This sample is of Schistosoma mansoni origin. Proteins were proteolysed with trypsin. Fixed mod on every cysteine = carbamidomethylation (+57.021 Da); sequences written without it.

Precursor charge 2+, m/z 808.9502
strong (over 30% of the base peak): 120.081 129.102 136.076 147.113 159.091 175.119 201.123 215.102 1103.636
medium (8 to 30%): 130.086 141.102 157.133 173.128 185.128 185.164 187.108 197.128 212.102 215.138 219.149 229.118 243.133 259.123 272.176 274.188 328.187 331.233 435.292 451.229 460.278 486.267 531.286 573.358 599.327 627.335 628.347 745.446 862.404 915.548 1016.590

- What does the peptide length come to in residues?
  15 residues.

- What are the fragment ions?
  129.10 y1-H2O; 130.09 y1-NH3; 147.11 y1; 159.09 immonium W; 187.11 a2; 201.12 y2-NH3; 215.10 b2; 328.19 b3; 331.23 y3; 460.28 y4; 573.36 y5; 745.45 y7; 915.55 y9; 1016.59 y10; 1103.64 y11

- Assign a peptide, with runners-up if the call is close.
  {"VDIWSTGITAIELAK": "very strong, 99%"}

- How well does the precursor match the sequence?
  A theoretical m/z of 808.9483 puts the error at +2.3 ppm.

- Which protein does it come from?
  non-specific serine/threonine protein kinase (G4VR95), residues 195 to 209.